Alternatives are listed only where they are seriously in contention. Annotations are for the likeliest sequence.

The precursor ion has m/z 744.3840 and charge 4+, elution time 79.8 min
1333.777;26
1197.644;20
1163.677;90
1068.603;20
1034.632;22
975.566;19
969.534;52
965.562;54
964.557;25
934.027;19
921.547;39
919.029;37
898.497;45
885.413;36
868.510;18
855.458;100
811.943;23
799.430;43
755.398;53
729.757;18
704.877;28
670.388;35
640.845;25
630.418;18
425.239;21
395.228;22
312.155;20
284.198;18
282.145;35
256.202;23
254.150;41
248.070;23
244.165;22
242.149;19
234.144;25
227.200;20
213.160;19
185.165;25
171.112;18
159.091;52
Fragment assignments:
y10^2	640.845
y11^2 +Q	704.877
y12^2 +T	755.398
y13^2 +I	811.943
y14^2 +S	855.458
b2 +LG	171.112
b3-H2O	254.150
a3	244.165
Top candidate: LGTLC(cam)DLYDTLSITQSVIFC(cam)NTRRK
Match probability: 90%
Mods: carbamidomethylation on C5 and carbamidomethylation on C20
Chemical formula: C128H212N36O41S2
Monoisotopic mass: 2973.5052 Da
Intensity explained: 25%
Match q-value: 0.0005
Observed mass: 2973.507 Da
Residues whose order the peaks leave open: L1-G2, T3-L11, S16-K25

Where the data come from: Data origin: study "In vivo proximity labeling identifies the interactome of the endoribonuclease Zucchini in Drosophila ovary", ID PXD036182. Organism: Drosophila melanogaster. Recorded for this sample: material: ovary; genotype: transgenic Zucchini-TurboID; treatment: bait: Zucchini-TurboID; extract: streptavidin-enriched biotinylated peptides. Protein digestion was performed with trypsin. The peptide ions were fragmented by HCD; the mass spectrometer was Orbitrap Eclipse.